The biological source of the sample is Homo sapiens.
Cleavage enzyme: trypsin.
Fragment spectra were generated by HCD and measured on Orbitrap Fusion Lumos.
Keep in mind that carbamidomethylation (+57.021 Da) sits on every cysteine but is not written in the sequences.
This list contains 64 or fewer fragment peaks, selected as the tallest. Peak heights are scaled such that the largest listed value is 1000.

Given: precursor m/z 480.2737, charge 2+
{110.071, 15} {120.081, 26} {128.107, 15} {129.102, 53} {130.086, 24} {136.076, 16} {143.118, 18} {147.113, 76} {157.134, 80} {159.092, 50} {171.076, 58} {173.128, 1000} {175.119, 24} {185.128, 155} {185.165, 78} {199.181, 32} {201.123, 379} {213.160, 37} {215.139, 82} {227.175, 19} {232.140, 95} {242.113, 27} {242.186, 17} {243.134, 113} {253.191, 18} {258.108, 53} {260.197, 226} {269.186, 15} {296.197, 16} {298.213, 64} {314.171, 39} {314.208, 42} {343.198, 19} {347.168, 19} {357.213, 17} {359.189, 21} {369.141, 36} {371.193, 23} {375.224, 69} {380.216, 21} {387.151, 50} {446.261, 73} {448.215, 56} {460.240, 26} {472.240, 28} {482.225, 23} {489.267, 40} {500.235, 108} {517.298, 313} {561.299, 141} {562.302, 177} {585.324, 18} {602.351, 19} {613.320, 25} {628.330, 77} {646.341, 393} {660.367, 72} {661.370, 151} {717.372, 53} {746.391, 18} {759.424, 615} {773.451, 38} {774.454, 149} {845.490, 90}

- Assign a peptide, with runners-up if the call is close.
  SLLEAADLK (prob. 0.99)

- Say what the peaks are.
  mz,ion
129.102,y(1)-H2O
130.086,y(1)-NH3
147.113,y(1)
173.128,a(2)
199.181,internal LL-CO
201.123,b(2)
215.139,internal LE-CO
227.175,internal LL
242.186,y(2)-H2O
243.134,internal LE
258.108,internal AAD
260.197,y(2)
296.197,b(3)-H2O
314.171,internal LEA
314.208,b(3)
357.213,y(3)-H2O
371.193,internal AADL
375.224,y(3)
380.216,y(7)++
387.151,internal EAAD
446.261,y(4)
517.298,y(5)
585.324,b(6)
628.330,y(6)-H2O
646.341,y(6)
759.424,y(7)